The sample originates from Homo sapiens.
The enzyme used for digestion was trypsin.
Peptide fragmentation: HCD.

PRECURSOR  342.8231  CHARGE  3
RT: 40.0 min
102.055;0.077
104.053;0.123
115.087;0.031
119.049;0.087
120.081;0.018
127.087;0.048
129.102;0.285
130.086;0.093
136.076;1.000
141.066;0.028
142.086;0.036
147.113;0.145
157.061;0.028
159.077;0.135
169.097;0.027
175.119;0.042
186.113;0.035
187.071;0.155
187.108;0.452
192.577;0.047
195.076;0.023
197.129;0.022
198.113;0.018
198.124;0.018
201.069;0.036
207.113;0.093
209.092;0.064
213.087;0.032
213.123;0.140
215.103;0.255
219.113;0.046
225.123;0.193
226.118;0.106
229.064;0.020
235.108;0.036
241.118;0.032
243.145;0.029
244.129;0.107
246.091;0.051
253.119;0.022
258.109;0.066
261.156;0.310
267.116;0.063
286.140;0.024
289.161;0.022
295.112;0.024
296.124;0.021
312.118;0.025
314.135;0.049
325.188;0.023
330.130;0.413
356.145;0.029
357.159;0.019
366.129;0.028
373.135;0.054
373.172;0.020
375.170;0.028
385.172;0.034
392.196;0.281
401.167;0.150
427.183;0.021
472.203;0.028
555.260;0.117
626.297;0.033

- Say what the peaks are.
  147.113 (y1), 261.156 (y2), 392.196 (y3), 555.260 (y4), 626.297 (y5), 215.103 (b2), 330.130 (b3), 401.167 (b4), 472.203 (b5), 129.102 (y1-18), 130.086 (y1-17), 243.145 (y2-18), 244.129 (y2-17), 375.170 (y3-17), 312.118 (b3-18), 187.108 (a2), 373.172 (a4), 159.077 (int DA-28), 187.071 (int DA), 207.113 (int AY-28), 235.108 (int AY), 246.091 (int MN), 258.109 (int DAA), 267.116 (int YM-28), 286.140 (int VDA), 295.112 (int YM), 104.053 (imm M), 136.076 (imm Y)

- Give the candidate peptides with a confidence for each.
  DVDAAYMNK
P(correct): 99%
Also possible: none

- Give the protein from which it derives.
  Keratin, type II cytoskeletal 75 (KRT75, O95678), residues 259 to 267 (not unique: other genes encoding it, 5).

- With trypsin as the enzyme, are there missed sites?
  The peptide contains none.